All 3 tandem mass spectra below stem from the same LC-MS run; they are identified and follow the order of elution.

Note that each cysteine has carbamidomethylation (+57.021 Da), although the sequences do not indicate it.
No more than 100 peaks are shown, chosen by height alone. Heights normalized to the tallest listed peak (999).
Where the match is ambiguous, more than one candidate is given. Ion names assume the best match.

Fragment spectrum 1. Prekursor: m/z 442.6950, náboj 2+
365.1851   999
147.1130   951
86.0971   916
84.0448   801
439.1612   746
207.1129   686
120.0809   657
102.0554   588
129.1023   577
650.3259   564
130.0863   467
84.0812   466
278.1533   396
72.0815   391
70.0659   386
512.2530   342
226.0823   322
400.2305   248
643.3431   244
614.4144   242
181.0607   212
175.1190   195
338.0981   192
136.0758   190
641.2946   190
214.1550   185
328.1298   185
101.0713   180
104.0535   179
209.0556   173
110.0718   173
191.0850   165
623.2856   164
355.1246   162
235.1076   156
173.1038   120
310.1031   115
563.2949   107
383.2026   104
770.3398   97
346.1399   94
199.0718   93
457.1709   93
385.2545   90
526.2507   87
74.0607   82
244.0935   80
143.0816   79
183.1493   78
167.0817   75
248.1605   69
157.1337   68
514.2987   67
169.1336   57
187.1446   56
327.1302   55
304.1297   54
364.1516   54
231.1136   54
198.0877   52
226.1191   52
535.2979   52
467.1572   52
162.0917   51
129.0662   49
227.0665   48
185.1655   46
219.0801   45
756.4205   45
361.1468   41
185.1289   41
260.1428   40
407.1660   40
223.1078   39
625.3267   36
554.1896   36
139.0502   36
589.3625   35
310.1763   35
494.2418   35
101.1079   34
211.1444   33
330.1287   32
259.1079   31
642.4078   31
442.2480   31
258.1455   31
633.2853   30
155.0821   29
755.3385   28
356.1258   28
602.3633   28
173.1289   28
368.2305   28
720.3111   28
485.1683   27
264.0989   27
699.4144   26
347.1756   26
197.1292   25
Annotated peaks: 147.1130 is y(1) +K | 278.1533 is y(2) +M | 365.1851 is y(3) +S | 512.2530 is y(4) +F | 641.2946 is y(5) +E | 755.3385 is y(6) +N | 244.0935 is b(2) +EN | 129.1023 is y(1)-H2O | 130.0863 is y(1)-NH3 | 260.1428 is y(2)-H2O | 347.1756 is y(3)-H2O | 494.2418 is y(4)-H2O | 623.2856 is y(5)-H2O | 226.0823 is b(2)-H2O | 227.0665 is b(2)-NH3 | 355.1246 is b(3)-H2O | 102.0554 is a(1) | 346.1399 is EFS-H2O internal | 364.1516 is EFS internal | 84.0448 is E-H2O immonium | 84.0812 is K-NH3 immonium | 101.1079 is K immonium | 104.0535 is M immonium | 120.0809 is F immonium | 356.1258 is b(3)-H2O isotope
Best candidate: ENEFSMK, firm, 99%
Elemental formula: C37H57N9O14S; Backbone bonds with an ion: 6 of 6; Residues whose order the peaks leave open: none

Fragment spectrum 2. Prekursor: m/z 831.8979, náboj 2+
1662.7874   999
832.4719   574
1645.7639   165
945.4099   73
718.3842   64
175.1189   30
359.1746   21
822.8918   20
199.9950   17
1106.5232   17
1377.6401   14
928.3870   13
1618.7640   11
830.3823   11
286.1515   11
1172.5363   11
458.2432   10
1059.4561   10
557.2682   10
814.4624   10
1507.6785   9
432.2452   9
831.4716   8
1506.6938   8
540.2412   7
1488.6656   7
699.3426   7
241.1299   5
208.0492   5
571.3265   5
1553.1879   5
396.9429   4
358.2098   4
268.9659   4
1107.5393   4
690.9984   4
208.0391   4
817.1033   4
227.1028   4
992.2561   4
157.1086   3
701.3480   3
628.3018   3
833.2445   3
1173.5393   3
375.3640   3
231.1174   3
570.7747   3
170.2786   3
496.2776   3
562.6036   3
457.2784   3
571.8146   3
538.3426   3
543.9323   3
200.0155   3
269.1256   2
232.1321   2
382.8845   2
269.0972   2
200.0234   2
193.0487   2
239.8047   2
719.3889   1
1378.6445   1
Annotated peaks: 175.1189 is y(1) +R | 718.3842 is y(6) | 1106.5232 is y(10) | 1377.6401 is y(13) +AAE | 1506.6938 is y(14) +E | 286.1515 is b(2) +RE | 557.2682 is b(5) +AAE | 628.3018 is b(6) +A | 699.3426 is b(7) +A | 945.4099 is b(9) +MD | 1059.4561 is b(10) +N | 1172.5363 is b(11) +I | 1488.6656 is b(14) +STQ | 157.1086 is y(1)-H2O | 269.1256 is b(2)-NH3 | 540.2412 is b(5)-NH3 | 928.3870 is b(9)-NH3 | 822.8918 is precursor-H2O++ | 1662.7874 is precursor | 719.3889 is y(6) isotope | 1173.5393 is b(11) isotope | 1378.6445 is y(13) isotope
Best candidate: REAAEAAMDNISTQR, good, 90%
Elemental formula: C65H111N23O26S; Backbone bonds with an ion: 9 of 14; Residues whose order the peaks leave open: A3-E5, M8-D9, S12-Q14

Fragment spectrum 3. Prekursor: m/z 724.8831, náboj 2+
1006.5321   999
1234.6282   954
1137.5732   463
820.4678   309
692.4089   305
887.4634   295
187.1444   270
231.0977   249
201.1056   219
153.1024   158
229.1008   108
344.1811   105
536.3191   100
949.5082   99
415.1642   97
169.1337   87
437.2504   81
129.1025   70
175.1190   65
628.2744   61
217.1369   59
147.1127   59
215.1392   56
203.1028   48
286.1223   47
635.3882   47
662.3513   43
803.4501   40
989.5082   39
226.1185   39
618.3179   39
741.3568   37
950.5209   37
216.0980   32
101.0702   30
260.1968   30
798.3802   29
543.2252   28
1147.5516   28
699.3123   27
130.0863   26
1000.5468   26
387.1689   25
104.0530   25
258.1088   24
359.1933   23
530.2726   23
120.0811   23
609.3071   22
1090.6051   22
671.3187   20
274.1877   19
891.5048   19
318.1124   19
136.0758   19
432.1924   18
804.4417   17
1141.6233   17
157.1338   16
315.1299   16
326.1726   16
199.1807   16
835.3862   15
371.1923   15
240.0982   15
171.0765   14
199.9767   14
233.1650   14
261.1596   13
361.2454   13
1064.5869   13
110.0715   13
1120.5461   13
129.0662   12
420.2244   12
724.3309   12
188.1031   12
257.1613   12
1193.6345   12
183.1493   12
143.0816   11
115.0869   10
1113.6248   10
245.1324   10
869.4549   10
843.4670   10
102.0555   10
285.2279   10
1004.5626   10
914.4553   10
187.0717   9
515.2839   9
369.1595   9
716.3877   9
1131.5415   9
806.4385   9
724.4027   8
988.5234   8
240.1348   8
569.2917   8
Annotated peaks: 175.1190 is y(1) +R | 274.1877 is y(2) +V | 437.2504 is y(3) +Y | 536.3191 is y(4) +V | 635.3882 is y(5) +V | 692.4089 is y(6) +G | 820.4678 is y(7) +Q | 949.5082 is y(8) +E | 1006.5321 is y(9) +G | 1137.5732 is y(10) +M | 569.2917 is y(10)++ | 1234.6282 is y(11) +P | 215.1392 is b(2) +TL | 257.1613 is y(2)-NH3 | 420.2244 is y(3)-NH3 | 988.5234 is y(9)-H2O | 989.5082 is y(9)-NH3 | 1120.5461 is y(10)-NH3 | 609.3071 is y(11)-NH3++ | 187.1444 is a(2) | 187.0717 is GE internal | 201.1056 is PM-CO internal | 229.1008 is PM internal | 240.0982 is EQ-H2O internal | 258.1088 is EQ internal | 286.1223 is PMG internal | 315.1299 is GEQ internal | 318.1124 is MGE internal | 415.1642 is PMGE internal | 543.2252 is PMGEQ internal | 101.0702 is Q immonium | 102.0555 is E immonium | 104.0530 is M immonium | 136.0758 is Y immonium
Best candidate: TLPMGEQGVVYVR, firm, 99%
Elemental formula: C64H105N17O19S; Backbone bonds with an ion: 11 of 12; Residues whose order the peaks leave open: T1-L2

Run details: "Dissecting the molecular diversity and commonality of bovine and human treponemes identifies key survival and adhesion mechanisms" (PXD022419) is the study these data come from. Cell pellets lysed in SDS/DTT with heating and sonication, FASP digestion with trypsin, desalted; nanoLC on a 50 cm C18 column with a 90 min gradient; Q Exactive data-dependent top-10 HCD. Recorded for this sample: organism: Treponema phagedenis; material: cell pellet. Digestion protease: trypsin. Which instrument? Q Exactive.